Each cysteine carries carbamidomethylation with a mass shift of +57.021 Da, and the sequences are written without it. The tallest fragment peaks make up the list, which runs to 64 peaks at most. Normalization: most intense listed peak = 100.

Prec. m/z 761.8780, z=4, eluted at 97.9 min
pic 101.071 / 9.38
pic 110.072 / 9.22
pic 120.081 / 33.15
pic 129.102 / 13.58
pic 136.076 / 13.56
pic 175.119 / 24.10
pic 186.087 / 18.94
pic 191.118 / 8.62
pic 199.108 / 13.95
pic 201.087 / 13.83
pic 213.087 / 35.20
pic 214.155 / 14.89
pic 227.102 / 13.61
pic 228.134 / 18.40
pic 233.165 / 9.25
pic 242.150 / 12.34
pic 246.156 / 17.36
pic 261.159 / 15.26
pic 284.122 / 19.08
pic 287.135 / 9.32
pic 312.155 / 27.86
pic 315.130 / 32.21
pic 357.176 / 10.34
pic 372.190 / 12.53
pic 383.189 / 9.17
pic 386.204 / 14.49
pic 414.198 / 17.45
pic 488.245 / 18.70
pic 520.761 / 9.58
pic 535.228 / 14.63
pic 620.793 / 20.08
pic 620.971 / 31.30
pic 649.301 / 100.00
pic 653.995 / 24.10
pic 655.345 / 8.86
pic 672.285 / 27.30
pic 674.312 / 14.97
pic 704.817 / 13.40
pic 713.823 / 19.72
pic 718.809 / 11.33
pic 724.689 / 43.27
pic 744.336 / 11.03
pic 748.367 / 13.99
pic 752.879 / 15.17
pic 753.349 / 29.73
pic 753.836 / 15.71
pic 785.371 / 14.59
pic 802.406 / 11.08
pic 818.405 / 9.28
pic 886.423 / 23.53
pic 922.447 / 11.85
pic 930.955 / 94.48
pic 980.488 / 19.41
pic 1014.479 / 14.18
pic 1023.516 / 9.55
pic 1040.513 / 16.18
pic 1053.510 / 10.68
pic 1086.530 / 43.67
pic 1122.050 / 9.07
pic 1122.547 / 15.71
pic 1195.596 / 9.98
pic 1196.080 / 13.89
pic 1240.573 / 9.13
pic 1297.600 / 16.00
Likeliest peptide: GGAEVQIFAPDVPQMHVIDHTKGEPSER - 99%
Elemental formula: C132H206N38O43S
Theoretical neutral mass: 3043.4822 Da
Precursor mass error: +0.2 ppm
Residues the ladder does not order: G1-A3, Q6-I7, P10-D11, P13-Q14, H16-D19, H20-T21, G23-E24, P25-E27
Ion assignments: immonium Q at 101.071 | immonium H at 110.072 | immonium F at 120.081 | y1 at 175.119 | b3 at 186.087 | internal EP-28 at 199.108 | internal AE at 201.087 | internal PD at 213.087 | internal QI-28 at 214.155 | internal EP at 227.102 | internal VQ at 228.134 | internal IF-28 at 233.165 | internal QI at 242.150 | internal IF at 261.159 | internal APD at 284.122 | y2-17 at 287.135 | internal PDV at 312.155 | b4 at 315.130 | internal EVQ at 357.176 | a5 at 386.204 | b5 at 414.198 | y4 at 488.245 | y9^2+ at 520.761 | y16^3+ at 620.971 | y17^3+ at 653.995 | b7 at 655.345 | y6 at 674.312 | y19^3+ at 724.689 | b21^3+ at 748.367 | y13^2+ at 752.879 | b8 at 802.406 | y14^2+ at 818.405 | y8-17 at 886.423 | y16-17^2+ at 922.447 | y16^2+ at 930.955 | y17^2+ at 980.488 | y9 at 1040.513 | y19^2+ at 1086.530 | b21^2+ at 1122.050 | b21^2+ iso1 at 1122.547

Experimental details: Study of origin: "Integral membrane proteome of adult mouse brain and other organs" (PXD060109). Taxon: Mus musculus. Conditions of this sample: genotype: wild type; material: forebrain; extract: integral membrane fraction (carbonate-extracted); time: adult. Peptides were produced with trypsin as the protease.